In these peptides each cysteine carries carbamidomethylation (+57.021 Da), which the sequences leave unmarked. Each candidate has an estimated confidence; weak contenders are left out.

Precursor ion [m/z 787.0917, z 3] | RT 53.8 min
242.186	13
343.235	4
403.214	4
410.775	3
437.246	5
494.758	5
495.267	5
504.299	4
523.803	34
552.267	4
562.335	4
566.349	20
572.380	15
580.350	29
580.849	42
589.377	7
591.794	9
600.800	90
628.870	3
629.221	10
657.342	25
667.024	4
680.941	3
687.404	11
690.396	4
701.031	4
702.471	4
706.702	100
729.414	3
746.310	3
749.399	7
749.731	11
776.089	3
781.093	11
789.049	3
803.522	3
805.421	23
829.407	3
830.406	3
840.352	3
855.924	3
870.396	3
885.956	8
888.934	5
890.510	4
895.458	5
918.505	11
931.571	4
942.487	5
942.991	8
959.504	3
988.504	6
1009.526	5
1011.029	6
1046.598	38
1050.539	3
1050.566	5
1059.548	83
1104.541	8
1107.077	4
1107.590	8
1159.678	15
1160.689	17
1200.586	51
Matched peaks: y3 +PVK (343.24) | y5 +KT (572.38) | y6 +D (687.40) | y7^2+ +W (437.25) | y8 +D (988.50) | y8^2+ (494.76) | y9^2+ +D (552.27) | y10 +P (1200.59) | y10^2+ (600.80) | y11^2+ +I (657.34) | y14^2+ +SQE (829.41) | y15^2+ +L (885.96) | y16^2+ +L (942.49) | y17^2+ +H (1011.03) | y18^2+ +P (1059.55) | y18^3+ (706.70) | y19^3+ +K (749.40) | b2 +LK (242.19) | b5 +PHL (589.38) | b6 +L (702.47) | b9 +SQE (1046.60) | b9^2+ (523.80) | b10 +I (1159.68) | b10^2+ (580.35) | b11^2+ +P (628.87) | b19^2+ (1107.08) | y10-H2O^2+ (591.79) | y18-H2O^2+ (1050.54) | p-H2O^3+ (781.09) | internal-PDDWD (629.22) | b10^2+ iso1 (580.85) | y19^3+ iso1 (749.73) | y16^2+ iso1 (942.99) | b10 iso1 (1160.69)
Candidate sequences:
* LKPHLLSQEIPDDWDKTPVK (more likely than not, 75%)
Measured neutral mass: 2358.253 Da

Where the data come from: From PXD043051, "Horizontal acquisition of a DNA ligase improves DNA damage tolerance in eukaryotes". The sample comes from Adineta vaga. The sample: material: whole animal soluble protein extract. The sample was digested using trypsin. What were the spectra measured on? timsTOF Pro.